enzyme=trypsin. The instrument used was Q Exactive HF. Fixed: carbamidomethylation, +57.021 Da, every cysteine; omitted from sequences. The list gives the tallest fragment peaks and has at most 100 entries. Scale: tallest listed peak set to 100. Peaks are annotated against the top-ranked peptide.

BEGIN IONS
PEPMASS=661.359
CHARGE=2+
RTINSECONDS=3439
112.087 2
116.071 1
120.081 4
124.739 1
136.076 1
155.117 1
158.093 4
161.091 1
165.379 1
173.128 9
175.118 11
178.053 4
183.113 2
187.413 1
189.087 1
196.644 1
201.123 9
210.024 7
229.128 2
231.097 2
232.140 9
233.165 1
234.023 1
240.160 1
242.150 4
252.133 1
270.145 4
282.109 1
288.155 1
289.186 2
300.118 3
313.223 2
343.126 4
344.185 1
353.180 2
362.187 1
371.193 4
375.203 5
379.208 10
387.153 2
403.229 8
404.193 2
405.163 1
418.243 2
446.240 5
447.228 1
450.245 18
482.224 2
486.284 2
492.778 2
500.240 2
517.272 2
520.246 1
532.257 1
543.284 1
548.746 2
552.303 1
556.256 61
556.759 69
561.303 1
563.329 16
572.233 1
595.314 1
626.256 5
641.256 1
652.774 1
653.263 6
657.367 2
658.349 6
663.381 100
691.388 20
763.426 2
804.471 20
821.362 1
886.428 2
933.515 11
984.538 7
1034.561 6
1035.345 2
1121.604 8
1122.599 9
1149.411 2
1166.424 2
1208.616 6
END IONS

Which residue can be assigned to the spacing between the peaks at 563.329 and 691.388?
The gap is 128.059, which matches glutamine (Q), residue mass 128.059.

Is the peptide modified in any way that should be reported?
No reportable modification.

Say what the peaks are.
* 112.087 = R-NH3 immonium
* 120.081 = F immonium
* 158.093 = y1-NH3
* 173.128 = a2
* 175.118 = y1
* 183.113 = b2-H2O
* 201.123 = b2
* 232.140 = y2
* 270.145 = b3-H2O
* 288.155 = b3
* 371.193 = b4-H2O
* 379.208 = y3
* 405.163 = SSTE internal
* 450.245 = y4
* 561.303 = y10++
* 563.329 = y5
* 691.388 = y6
* 804.471 = y7
* 933.515 = y8
* 1034.561 = y9
* 1121.604 = y10
* 1122.599 = y10 M+1
* 1208.616 = y11

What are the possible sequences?
LSSTELQIAFGR
Certainty: very strong, 99%

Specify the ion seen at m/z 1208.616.
The ion y11 gives the peak at m/z 1208.616; it corresponds to the last 11 residues (SSTELQIAFGR), charge 1+.

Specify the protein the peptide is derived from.
C-phycocyanin alpha subunit (cpcA, Q54715), residues 19 to 30.

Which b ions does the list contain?
b2 and b3.

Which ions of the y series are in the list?
y1, y2, y3, y4, y5, y6, y7, y8, y9, y10 and y11.